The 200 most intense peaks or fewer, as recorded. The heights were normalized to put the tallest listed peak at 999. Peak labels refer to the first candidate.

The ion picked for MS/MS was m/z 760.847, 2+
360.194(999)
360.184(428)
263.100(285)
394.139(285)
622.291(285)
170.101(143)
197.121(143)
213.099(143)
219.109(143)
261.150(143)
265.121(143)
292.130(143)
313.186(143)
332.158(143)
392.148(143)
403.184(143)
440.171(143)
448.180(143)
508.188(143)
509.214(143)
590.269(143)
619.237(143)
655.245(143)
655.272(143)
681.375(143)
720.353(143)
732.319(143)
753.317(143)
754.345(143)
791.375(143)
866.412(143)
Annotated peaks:
508.188  y5
655.245  y6 +F
394.139  b3 +MFD
590.269  b5 +PV
753.317  b6 +Y
866.412  b7 +L
Peptide candidates:
* MFDPVYLFDEGST (favoured, 75%)
Precursor neutral mass: 1519.679 Da

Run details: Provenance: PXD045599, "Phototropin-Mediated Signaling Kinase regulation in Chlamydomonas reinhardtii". The sample was obtained from Chlamydomonas reinhardtii. Proteins were subjected to digestion with trypsin. Instrument = TripleTOF 5600.